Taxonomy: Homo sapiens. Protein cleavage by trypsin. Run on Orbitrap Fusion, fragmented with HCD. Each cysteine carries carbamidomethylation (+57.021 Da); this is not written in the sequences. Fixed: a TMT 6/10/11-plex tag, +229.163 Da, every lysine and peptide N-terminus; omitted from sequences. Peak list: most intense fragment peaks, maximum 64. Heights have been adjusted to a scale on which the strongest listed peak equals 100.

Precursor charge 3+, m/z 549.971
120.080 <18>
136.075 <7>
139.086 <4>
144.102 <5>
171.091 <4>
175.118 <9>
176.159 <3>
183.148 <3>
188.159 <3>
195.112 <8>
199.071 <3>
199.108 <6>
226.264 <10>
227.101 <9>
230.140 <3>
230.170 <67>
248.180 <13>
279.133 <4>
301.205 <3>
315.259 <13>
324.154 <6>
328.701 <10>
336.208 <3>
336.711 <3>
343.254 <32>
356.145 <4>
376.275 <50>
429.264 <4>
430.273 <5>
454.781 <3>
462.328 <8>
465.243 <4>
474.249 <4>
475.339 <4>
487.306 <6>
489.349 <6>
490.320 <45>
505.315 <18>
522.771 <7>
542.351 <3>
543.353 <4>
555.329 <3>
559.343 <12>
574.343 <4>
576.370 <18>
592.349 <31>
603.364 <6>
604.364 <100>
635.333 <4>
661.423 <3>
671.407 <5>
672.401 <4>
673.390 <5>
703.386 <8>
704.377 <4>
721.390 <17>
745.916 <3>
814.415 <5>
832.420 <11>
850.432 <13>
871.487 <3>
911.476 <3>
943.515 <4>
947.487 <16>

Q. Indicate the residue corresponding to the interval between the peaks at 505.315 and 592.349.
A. Subtraction gives 87.034, which matches the residue mass of serine (S) (87.032).

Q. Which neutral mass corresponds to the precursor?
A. 1646.891 Da, which is the difference m/z − 1.00728 multiplied by 3.

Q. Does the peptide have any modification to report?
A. Negative.

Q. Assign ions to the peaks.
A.
m/z 376.275: y1
m/z 505.315: y2
m/z 592.349: y3
m/z 721.390: y4
m/z 850.432: y5
m/z 947.487: y6
m/z 474.249: y6(2+)
m/z 522.771: y7(2+)
m/z 343.254: b1
m/z 490.320: b2
m/z 604.364: b3
m/z 487.306: y2-H2O
m/z 574.343: y3-H2O
m/z 703.386: y4-H2O
m/z 832.420: y5-H2O
m/z 465.243: y6-H2O(2+)
m/z 315.259: a1
m/z 462.328: a2
m/z 576.370: a3
m/z 195.112: int(PP)
m/z 199.108: int(PE-CO)
m/z 227.101: int(PE)
m/z 324.154: int(PPE)
m/z 356.145: int(PEE)
m/z 120.080: immonium F
m/z 230.170: tag ion

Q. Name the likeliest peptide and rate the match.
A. LFNPPEESEK
How sure: 0.99
Not ruled out: nothing close

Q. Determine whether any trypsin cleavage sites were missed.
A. Missed sites: 0.

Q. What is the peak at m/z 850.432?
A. The peak at m/z 850.432 is y5: the last 5 residues (EESEK), charge 1+.

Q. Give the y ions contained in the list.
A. y1, y2, y3, y4, y5, y6 and y7.

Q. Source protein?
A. COX assembly mitochondrial protein 2 homolog (CMC2, Q9NRP2), residues 70 to 79.